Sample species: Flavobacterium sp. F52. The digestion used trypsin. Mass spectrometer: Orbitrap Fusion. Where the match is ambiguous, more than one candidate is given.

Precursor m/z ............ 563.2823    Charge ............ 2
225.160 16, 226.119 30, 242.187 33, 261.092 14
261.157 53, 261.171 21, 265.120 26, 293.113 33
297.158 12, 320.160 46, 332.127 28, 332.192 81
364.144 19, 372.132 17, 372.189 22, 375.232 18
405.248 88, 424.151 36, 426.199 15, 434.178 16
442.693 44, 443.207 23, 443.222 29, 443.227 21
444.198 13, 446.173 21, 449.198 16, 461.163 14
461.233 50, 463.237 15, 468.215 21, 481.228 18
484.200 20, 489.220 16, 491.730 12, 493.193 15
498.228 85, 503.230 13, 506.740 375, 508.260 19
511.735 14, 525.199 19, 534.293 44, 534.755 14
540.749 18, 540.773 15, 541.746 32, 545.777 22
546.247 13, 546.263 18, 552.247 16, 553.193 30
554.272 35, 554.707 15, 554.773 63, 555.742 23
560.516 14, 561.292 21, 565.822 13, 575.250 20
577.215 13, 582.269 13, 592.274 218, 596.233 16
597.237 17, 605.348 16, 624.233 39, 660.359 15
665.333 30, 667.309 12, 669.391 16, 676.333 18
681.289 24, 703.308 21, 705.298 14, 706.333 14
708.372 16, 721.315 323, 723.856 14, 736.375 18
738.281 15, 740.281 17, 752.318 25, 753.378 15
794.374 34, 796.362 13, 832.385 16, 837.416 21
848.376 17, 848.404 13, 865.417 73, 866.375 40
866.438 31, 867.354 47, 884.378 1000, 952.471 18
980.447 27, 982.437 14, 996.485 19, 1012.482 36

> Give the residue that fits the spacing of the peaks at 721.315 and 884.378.
That is a gap of 163.063, so it matches tyrosine (Y) (residue mass 163.063).

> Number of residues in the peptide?
Residue count: 9.

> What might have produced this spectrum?
1) LKYEMEANK 99%

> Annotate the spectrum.
y2 261.157, y3 332.192, y4 461.233, y5 592.274, y6 721.315, y7 884.378, y7^2 442.693, y8 1012.482, y8^2 506.740, b2 242.187, b3 405.248, b4 534.293, b5 665.333, b6 794.374, b7 865.417, y4-18 443.227, y5-17 575.250, y6-18 703.308, y7-18 866.375, y7-17 867.354, y7-17^2 434.178, y8-17^2 498.228, b2-17 225.160, b7-17 848.376, b8-18^2 481.228, a7 837.416, precursor-18^2 554.272, precursor-17^2 554.773, internal EM 261.092, internal YE-28 265.120, internal YE 293.113, internal MEA 332.127, internal YEM 424.151, internal MEAN 446.173, internal KYEM 552.247, internal YEME 553.193

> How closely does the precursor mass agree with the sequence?
The m/z should be 563.2841 in theory, so the error is -3.1 ppm.